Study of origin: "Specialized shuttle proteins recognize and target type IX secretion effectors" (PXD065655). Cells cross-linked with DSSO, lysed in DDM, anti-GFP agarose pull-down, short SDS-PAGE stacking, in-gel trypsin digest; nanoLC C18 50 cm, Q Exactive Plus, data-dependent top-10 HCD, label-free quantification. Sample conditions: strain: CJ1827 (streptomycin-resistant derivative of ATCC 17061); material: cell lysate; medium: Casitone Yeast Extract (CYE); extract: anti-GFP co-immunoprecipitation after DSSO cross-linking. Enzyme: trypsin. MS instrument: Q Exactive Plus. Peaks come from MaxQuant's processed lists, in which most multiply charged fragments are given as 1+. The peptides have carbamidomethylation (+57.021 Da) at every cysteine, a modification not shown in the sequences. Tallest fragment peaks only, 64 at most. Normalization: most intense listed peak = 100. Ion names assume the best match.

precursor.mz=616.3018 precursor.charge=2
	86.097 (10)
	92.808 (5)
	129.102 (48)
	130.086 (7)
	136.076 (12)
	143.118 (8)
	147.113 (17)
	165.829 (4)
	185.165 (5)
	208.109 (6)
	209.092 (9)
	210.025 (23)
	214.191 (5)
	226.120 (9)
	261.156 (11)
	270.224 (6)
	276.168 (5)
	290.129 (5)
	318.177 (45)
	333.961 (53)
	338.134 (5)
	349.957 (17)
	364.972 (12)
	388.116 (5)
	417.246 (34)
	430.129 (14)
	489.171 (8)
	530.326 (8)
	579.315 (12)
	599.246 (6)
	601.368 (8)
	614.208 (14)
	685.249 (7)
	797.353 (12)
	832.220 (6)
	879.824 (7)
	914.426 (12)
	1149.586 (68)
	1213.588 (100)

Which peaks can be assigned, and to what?
147.113 (y1), 261.156 (y2), 318.177 (y3), 417.246 (y4), 530.326 (y5), 601.368 (y6), 226.120 (b2), 914.426 (b8), 129.102 (y1-18), 130.086 (y1-17), 208.109 (b2-18), 209.092 (b2-17), 338.134 (b3-17), 614.208 (b5-17), 685.249 (b6-17), 797.353 (b7-18), 86.097 (Imm-L/I)

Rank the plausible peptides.
  QPEEM[+15.9949]AIVGNK (prob. 99%)